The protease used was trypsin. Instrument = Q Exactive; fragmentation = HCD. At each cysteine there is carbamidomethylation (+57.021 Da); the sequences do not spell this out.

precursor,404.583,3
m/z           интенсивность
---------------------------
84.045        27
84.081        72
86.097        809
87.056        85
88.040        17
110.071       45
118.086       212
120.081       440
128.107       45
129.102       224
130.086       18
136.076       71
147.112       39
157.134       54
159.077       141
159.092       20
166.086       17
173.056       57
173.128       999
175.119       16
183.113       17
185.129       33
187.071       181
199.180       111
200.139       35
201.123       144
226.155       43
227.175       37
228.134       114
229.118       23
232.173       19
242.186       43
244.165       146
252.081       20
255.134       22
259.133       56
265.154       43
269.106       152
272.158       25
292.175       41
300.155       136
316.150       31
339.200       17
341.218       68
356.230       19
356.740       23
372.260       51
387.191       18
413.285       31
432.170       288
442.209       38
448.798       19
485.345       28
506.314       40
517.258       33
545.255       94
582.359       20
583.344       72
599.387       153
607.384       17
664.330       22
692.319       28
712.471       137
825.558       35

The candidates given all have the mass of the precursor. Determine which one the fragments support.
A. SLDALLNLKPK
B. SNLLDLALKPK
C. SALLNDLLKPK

Answer: A

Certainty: 99%
Fragment assignments: 173.128: a2; 86.097: imm(L/I); 129.102: y1-H2O; 187.071: int DA; 599.387: y5; 244.165: y2; 201.123: b2; 159.077: int DA-CO; 712.471: y6; 300.155: int LDA; 228.134: int LN; 199.180: int LL-CO; 87.056: imm(N); 84.081: imm(K-NH3); 341.218: int LLN; 157.134: int AL-CO; 372.260: y3; 242.186: int LK; 226.155: y2-H2O; 506.314: y9(2+); 147.112: y1; 227.175: int LL; 200.139: int LN-CO; 825.558: y7; 185.129: int AL; 413.285: y7(2+); 316.150: b3; 485.345: y4; 356.740: y6(2+); 229.118: int LD; 582.359: y5-NH3; 356.230: int NLK; 448.798: y8(2+); 130.086: y1-NH3; 387.191: b4; 183.113: b2-H2O; 88.040: imm(D)